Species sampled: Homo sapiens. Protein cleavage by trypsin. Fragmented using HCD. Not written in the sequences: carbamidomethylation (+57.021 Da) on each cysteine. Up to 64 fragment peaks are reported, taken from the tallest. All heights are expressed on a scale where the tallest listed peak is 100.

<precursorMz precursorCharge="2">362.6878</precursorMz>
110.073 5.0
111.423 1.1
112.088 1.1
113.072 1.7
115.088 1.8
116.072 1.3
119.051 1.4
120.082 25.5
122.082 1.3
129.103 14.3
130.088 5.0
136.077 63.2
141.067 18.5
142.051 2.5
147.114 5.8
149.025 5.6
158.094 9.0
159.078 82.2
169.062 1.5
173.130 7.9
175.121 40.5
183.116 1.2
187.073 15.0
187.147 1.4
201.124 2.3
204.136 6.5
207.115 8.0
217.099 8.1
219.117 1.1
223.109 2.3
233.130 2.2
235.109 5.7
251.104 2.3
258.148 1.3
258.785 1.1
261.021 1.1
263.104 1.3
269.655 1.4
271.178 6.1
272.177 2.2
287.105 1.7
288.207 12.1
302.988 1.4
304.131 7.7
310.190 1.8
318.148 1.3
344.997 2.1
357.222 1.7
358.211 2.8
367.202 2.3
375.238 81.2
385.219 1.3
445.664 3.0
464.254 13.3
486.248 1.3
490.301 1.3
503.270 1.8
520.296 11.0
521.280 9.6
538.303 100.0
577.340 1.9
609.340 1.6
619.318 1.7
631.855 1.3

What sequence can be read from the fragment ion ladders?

The precursor at m/z 362.6878, charge 2+, has a neutral mass of 723.361 Da.

The y ions, taken from the C-terminus, build up from water plus a proton (19.018):
y1 175.121: +156.103 = R
y2 288.207: +113.086 = L/I
y3 375.238: +87.031 = S
y4 538.303: +163.065 = Y
y5 609.340: +71.037 = A
Beyond the last y ion, up to the whole peptide (MH+): 115.03 = D

The assignment is DAYSLR, and calculation gives its mass as 723.355 Da. The masses do not tell L from I, so that choice is not read from the ladders.

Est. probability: 99%
Annotated peaks: 112.088 R-NH3 immonium, 136.077 Y immonium, 158.094 y1-NH3, 159.078 a2, 169.062 b2-H2O, 173.130 internal-SL-CO, 175.121 y1, 183.116 internal-SL-H2O, 187.073 b2, 201.124 internal-SL, 207.115 internal-AY-CO, 223.109 internal-YS-CO, 235.109 internal-AY, 251.104 internal-YS, 269.655 y4 2+, 271.178 y2-NH3, 288.207 y2, 358.211 y3-NH3, 375.238 y3, 520.296 y4-H2O, 521.280 y4-NH3, 538.303 y4, 609.340 y5